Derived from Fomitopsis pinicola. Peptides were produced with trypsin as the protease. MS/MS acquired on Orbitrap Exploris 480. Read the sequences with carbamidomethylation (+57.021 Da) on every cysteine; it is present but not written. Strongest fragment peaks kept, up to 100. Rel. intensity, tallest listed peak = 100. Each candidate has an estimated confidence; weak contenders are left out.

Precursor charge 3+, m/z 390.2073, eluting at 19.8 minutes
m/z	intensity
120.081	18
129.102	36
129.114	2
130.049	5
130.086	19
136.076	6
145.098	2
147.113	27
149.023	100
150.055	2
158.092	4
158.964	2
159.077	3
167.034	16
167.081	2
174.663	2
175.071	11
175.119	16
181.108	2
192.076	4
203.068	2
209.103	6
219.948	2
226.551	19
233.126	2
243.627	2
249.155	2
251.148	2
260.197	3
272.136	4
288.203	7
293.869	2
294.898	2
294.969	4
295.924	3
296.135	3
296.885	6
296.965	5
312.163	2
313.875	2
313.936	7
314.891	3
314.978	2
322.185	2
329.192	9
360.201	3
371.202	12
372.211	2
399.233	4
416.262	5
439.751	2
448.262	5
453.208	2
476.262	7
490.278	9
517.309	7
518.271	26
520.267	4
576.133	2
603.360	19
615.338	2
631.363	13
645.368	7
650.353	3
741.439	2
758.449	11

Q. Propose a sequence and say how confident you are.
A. DSAHLQTQLR
How sure: very strong, 99%
Not ruled out: none

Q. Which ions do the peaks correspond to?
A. R immonium = 129.114, y1-NH3 = 158.092, a2 = 175.071, y1 = 175.119, b2 = 203.068, y2 = 288.203, y3-NH3 = 399.233, y3 = 416.262, y7-NH3(2+) = 439.751, y7(2+) = 448.262, y4 = 517.309, y5 = 645.368, y6 = 758.449

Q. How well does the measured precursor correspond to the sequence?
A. That is an error of +0.4 ppm, since the calculated m/z is 390.2072.

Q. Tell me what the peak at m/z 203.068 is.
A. Identity of m/z 203.068: b2 - the first 2 residues (DS), charge 1+.

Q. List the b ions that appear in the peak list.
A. b2.